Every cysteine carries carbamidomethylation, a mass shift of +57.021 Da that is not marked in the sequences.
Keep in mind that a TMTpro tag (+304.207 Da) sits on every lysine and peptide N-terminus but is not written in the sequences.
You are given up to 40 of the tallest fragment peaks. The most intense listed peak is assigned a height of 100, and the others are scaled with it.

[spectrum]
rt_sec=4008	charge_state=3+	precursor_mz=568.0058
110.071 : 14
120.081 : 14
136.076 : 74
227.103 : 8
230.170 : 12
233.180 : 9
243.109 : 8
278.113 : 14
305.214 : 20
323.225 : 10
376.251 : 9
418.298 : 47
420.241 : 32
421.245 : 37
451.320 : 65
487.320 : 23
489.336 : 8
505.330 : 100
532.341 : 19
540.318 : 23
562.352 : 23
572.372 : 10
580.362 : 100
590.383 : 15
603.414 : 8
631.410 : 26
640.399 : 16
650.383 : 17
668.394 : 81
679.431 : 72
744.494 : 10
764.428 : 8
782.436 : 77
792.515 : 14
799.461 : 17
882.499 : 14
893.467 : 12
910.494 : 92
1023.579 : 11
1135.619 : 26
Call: LSYNQLVEK [0.99]
Mods: only the fixed ones | Elemental formula: C65[13C]14H130N14[15N]4O22 | Mass error: -0.1 ppm | Share of listed intensity explained: 74% | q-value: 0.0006 | Residues the ladder does not order: none
Peak assignments:
ion	m/z
immonium Y	136.076
internal NQ	243.109
internal YN	278.113
whole tag	305.214
b1	418.298
y1	451.320
b2-H2O	487.320
b2	505.330
y2-H2O	562.352
y2	580.362
a3	640.399
b3-H2O	650.383
b3	668.394
y3	679.431
b4-H2O	764.428
b4	782.436
y4	792.515
a5	882.499
b5-NH3	893.467
b5	910.494
b6	1023.579

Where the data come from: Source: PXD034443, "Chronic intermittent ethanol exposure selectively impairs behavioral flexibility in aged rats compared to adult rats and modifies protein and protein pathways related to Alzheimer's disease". Species sampled: Rattus norvegicus. Experimental condition: material: hippocampus; time: aged (70 weeks old at start); tmt mix: ethanol gavage and water gavage rats; fraction: 10. Protein cleavage by trypsin. Instrument = Q Exactive HF.